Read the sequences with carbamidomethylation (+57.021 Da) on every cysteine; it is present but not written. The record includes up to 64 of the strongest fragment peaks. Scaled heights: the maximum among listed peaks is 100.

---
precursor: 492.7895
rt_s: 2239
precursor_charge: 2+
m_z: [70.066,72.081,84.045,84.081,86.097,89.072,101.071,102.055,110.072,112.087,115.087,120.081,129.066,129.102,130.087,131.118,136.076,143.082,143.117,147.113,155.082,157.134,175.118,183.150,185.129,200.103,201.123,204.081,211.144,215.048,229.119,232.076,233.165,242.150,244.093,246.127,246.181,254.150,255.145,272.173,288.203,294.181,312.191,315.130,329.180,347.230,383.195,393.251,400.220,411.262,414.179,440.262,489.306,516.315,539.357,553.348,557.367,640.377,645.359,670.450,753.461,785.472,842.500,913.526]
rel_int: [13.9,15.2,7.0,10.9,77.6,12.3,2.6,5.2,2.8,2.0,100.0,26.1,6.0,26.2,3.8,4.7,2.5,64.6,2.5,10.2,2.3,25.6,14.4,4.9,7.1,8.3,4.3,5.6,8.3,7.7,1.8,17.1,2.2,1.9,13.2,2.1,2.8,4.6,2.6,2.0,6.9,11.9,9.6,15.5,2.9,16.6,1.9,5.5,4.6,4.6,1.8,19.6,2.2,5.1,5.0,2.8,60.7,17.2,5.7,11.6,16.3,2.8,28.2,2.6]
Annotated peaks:
70.066,immonium P
72.081,immonium V
84.081,immonium K-NH3
86.097,immonium L/I
101.071,internal AG-CO
115.087,a2
129.066,internal AG
129.102,y1-H2O
130.087,y1-NH3
143.082,b2
147.113,y1
183.150,internal IP-CO
200.103,b3
201.123,internal TV
211.144,internal IP
229.119,internal DI
244.093,internal AGD
246.181,y2
294.181,internal PLT-H2O
312.191,internal PLT
315.130,b4
347.230,y3
383.195,internal GDIP
411.262,internal PLTV
539.357,y5-H2O
557.367,y5
670.450,y6
785.472,y7
842.500,y8
Ranking:
- AAGDIPLTVK (confidence 0.99)
Mods: none; Chemical formula: C44H77N11O14; Precursor error: -0.7 ppm; Matched intensity: 68%; Backbone bonds with an ion: 7 of 9; Neutral mass: 983.564 Da; Residues the ladder does not order: P6-L7

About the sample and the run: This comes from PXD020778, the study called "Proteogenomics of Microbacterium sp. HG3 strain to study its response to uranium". This one is from Microbacterium sp. Conditions of this sample: strain: HG3. The protein sample was treated with trypsin for digestion. Run on Q Exactive HF.